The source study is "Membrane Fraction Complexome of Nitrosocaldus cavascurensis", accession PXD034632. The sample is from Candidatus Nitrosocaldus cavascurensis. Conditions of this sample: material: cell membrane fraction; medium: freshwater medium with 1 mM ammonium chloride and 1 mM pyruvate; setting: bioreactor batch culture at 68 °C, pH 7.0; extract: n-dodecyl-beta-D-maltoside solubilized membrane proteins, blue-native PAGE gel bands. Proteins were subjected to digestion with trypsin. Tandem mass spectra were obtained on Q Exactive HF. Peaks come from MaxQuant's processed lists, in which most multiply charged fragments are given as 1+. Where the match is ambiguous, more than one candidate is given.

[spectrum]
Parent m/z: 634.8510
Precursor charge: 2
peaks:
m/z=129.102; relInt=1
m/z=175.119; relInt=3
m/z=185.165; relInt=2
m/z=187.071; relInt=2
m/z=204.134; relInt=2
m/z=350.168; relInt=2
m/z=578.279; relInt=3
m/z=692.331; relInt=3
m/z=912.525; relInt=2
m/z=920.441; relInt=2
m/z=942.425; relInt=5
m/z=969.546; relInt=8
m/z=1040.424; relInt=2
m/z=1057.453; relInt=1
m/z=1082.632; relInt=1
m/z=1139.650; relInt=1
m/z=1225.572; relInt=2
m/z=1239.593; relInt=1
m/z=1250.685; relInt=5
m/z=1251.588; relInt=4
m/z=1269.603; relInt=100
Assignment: EGIGGGDRPLLGK - 0.90
Modifications: none
Backbone bonds with an ion: 5 of 12
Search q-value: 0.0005
Taxon: Candidatus Nitrosocaldus
Observed mass: 1267.687 Da
Order not shown by the fragments: G5-L11, G12-K13
Fragment ions:
- y1-H2O, 129.102
- b2, 187.071
- y2, 204.134
- y9, 912.525
- y10, 969.546
- y11, 1082.632
- y12, 1139.650